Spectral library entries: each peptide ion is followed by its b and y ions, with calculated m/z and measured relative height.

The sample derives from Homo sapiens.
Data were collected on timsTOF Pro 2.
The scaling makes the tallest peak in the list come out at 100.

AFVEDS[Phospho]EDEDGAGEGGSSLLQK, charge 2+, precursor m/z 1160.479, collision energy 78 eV
219.113 49 b2
275.171 79 y2
318.181 39 b3
388.255 36 y3
447.224 40 b4
501.340 39 y4
562.251 36 b5
588.372 94 y5
675.404 29 y6
729.249 18 b6
732.425 35 y7
789.446 93 y8
858.292 41 b7
918.489 27 y9
973.319 22 b8
975.511 100 y10
1046.548 31 y11
1102.361 28 b9
1103.569 45 y12
1217.388 34 b10
1218.596 26 y13
1274.410 29 b11
1345.447 33 b12
1347.639 25 y14
1402.468 25 b13
1462.666 14 y15
1531.511 6 b14
1591.708 34 y16
1732.586 6 b17
1758.707 13 y17
1819.618 15 b18
1932.702 27 b19

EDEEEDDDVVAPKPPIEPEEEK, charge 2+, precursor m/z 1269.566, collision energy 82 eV
276.155 100 y2
374.119 76 b3
631.293 27 y5
760.336 37 y6
873.420 52 y7
1067.526 46 y9
1076.354 27 b9
1292.673 56 y11
1363.710 66 y12
1462.779 54 y13

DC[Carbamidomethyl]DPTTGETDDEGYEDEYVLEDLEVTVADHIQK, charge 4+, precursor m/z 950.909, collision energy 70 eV
276.065 73 b2
391.092 82 b3
525.314 90 y4
589.192 40 b5
640.341 40 y5
711.378 65 y6
747.261 45 b7
748.883 82 y13^2+
810.447 65 y7
854.959 61 y15^2+
876.304 46 b8
911.495 49 y8
936.491 12 y16^2+
1010.563 39 y9
1058.526 79 y18^2+
1139.605 71 y10
1252.690 63 y11
1336.448 100 b12
1367.717 52 y12
1393.470 30 b13
1609.843 24 y14